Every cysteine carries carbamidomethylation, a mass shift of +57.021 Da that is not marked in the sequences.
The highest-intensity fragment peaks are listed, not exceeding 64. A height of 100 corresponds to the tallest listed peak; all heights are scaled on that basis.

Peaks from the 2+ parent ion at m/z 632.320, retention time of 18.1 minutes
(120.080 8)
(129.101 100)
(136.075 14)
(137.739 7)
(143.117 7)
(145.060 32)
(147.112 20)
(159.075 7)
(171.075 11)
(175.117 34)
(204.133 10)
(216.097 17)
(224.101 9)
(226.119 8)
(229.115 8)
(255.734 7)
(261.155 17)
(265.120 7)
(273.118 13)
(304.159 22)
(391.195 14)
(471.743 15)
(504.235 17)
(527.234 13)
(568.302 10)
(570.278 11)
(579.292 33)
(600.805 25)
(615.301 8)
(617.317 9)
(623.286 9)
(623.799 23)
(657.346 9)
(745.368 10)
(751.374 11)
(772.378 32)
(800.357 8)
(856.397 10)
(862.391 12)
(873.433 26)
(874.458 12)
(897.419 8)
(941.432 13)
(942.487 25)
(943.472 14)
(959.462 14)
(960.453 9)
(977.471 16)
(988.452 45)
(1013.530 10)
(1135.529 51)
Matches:
1. KFDQQLAEER	almost certain, 99%
Modified residues: none
Monoisotopic mass: 1262.6255 Da
Intensity explained: 32%
Backbone bonds with an ion: 8 of 9
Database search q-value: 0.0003
Protein's organism: Caenorhabditis elegans
Order not fixed by the main ion series: A7-E8
Peak identities:
F immonium	120.080
y1	175.117
y2	304.159
b3	391.195
y4	504.235
y5	617.317
p-NH3 2+	623.799
y6	745.368
y7-NH3	856.397
y7	873.433
b8	960.453
y8	988.452
y9	1135.529

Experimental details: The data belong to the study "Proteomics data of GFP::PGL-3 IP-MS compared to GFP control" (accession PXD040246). Origin (species): Caenorhabditis elegans. The sample: material: embryos; treatment: heat stress (26 °C); extract: GFP-Trap immunoprecipitation. Proteins were digested with trypsin. Mass spectrometer Orbitrap Exploris 480, fragmentation HCD.